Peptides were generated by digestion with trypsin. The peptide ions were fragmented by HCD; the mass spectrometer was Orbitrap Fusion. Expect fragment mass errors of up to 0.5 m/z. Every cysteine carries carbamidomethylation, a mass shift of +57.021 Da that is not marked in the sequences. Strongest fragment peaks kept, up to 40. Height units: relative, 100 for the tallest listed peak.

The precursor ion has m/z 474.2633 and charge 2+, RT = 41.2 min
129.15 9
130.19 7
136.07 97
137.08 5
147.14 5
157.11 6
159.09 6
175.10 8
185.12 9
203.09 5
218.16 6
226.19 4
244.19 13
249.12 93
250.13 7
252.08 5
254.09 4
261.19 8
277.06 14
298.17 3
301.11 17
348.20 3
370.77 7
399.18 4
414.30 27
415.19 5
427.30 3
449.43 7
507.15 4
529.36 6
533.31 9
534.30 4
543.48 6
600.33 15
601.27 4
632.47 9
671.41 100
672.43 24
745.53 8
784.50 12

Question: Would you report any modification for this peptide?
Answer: Negative.

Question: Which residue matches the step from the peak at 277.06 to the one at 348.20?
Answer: The gap equals 71.14 and corresponds to alanine (A), which has a residue mass of 71.04.

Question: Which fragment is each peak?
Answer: y1 (147.14); y2 (244.19); y4 (414.30); y5 (529.36); y6 (600.33); y7 (671.41); y8 (784.50); b2 (277.06); b3 (348.20); b5 (534.30); y1-18 (129.15); y2-18 (226.19); a2 (249.12); y3 or y6^2 (301.11); y4 iso1 (415.19); y6 iso1 (601.27); y7 iso1 (672.43)

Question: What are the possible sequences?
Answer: YLAADLGPK - confident

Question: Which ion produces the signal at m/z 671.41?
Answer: That's y7 at m/z 671.41, in other words the last 7 residues (AADLGPK), charge 1+.

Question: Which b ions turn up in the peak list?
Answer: b2, b3 and b5.

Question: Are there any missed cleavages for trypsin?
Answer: Zero.